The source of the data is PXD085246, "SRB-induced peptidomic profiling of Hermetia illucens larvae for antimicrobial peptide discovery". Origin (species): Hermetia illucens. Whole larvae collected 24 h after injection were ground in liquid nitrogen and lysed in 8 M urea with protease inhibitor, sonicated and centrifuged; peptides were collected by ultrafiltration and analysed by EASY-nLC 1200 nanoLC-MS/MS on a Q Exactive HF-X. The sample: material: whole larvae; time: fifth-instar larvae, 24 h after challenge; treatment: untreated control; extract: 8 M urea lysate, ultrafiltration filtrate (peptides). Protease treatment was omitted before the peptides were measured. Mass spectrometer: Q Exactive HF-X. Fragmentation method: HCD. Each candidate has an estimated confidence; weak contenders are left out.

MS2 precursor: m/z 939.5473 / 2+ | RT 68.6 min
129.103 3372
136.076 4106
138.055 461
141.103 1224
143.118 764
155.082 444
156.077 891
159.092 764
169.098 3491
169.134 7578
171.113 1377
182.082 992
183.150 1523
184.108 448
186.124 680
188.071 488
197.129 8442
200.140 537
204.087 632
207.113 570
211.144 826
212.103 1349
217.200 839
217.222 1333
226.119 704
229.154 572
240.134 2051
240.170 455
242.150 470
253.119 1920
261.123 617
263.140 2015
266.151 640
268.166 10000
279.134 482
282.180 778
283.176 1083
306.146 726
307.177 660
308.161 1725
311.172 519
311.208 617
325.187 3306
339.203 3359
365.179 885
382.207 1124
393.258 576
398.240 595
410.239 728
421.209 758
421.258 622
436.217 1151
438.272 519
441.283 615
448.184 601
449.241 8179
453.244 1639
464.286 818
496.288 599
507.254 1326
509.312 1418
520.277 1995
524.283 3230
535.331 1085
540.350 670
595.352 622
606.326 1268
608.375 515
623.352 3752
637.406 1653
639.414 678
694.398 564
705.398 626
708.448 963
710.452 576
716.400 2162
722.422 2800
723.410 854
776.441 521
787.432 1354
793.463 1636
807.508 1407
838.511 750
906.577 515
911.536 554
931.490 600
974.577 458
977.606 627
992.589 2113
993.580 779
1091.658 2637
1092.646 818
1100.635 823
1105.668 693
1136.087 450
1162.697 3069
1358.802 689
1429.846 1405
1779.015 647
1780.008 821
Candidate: NPIGAAVVAKAVAPVAPVAY (confident)
Precursor mass error: +1.4 ppm; Explained intensity: 69%; Bonds covered: 15 of 19; Source protein: Larval cuticle protein A2B (HERILL_LOCUS7060, A0A7R8UNM5); Position in protein: 111-130; Protein's organism: Hermetia illucens; Stretches of unproven order: N1-P2, K10-A11, P14-V15, P17-V18
Annotation: imm. Y 136.076; int(AP-CO) 141.103; int(IG-CO) 143.118; int(AP) 169.098; int(PV-CO) 169.134; int(IG) 171.113; y(1) 182.082; int(PI-CO) 183.150; a(2) 184.108; int(PV) 197.129; int(AK) 200.140; int(PI) 211.144; b(2) 212.103; int(IGA) 242.150; y(2) 253.119; int(PIG) 268.166; b(3)-H2O 307.177; b(3)-NH3 308.161; b(3) 325.187; int(PIGA) 339.203; b(4)-NH3 365.179; b(4) 382.207; int(PIGAA) 410.239; b(5)-NH3 436.217; y(4) 449.241; b(5) 453.244; int(PVAPV) 464.286; a(6) 496.288; b(6)-NH3 507.254; int(PIGAAV) 509.312; y(5) 520.277; b(6) 524.283; b(7)-NH3 606.326; b(7) 623.352; b(8)-NH3 705.398; y(7) 716.400; b(8) 722.422; y(8) 787.432; b(9) 793.463; b(11)-H2O 974.577; b(11) 992.589; b(12) 1091.658; b(13) 1162.697; b(16) 1429.846